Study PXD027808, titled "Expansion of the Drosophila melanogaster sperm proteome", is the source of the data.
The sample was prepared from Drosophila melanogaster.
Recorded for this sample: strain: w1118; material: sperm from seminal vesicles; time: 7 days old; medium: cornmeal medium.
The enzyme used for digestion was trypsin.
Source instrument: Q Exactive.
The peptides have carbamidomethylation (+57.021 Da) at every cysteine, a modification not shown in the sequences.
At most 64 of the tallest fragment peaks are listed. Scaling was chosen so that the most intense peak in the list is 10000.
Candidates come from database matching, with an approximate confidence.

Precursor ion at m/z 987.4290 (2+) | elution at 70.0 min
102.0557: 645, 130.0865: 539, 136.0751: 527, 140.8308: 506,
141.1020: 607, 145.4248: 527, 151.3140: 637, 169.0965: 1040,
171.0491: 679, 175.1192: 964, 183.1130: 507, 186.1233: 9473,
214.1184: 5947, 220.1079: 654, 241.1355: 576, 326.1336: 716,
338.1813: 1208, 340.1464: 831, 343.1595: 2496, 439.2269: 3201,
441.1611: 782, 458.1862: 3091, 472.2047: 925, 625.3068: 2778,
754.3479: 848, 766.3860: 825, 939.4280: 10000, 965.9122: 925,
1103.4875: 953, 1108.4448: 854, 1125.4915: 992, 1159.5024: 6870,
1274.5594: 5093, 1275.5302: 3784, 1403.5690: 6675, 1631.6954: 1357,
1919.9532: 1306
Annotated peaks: 175.1192 is y1; 338.1813 is y2; 439.2269 is y3; 625.3068 is y4; 754.3479 is y5; 939.4280 is y7; 1159.5024 is y9; 1274.5594 is y10; 1403.5690 is y11; 1631.6954 is y13; 214.1184 is b2; 343.1595 is b3; 458.1862 is b4; 326.1336 is b3-NH3; 441.1611 is b4-NH3; 186.1233 is a2; 102.0557 is immonium E; 136.0751 is immonium Y
Suggested sequence: NVEDLEDGYGQEWTYR
Reliability: 0.99
Mods: none
Molecular formula: C86H120N22O32
Calculated mass: 1972.8439 Da
Mass error: -0.2 ppm
Cleavages seen: 12 of 15
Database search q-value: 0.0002
Species: Drosophila melanogaster
Neutral mass: 1972.843 Da
Order not shown by the fragments: N1-V2, G8-Y9, G10-Q11